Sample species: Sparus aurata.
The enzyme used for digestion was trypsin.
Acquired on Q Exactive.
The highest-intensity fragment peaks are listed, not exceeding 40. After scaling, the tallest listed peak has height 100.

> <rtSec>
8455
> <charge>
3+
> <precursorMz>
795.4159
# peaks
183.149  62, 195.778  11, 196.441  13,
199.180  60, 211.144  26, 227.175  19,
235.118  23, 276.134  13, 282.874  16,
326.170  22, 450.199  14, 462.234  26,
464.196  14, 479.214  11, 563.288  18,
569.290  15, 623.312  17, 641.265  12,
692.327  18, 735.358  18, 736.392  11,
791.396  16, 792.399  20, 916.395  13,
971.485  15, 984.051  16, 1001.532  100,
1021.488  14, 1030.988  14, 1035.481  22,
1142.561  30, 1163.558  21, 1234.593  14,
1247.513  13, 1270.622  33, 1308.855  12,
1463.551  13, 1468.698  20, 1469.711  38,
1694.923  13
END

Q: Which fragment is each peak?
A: 450.199 -> y4; 563.288 -> y5; 692.327 -> y6; 791.396 -> y7; 1001.532 -> y9; 227.175 -> b2; 623.312 -> b6; 736.392 -> b7; 1142.561 -> b10; 1270.622 -> b11; 199.180 -> a2

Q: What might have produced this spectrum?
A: LLSDGHLMFQQIPLVEIDGMK, secure

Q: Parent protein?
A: Glutathione S-transferase (LOC115596412, A0A671YM61), residues 118 to 138.

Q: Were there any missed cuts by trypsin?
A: None present.

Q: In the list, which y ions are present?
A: y4, y5, y6, y7 and y9.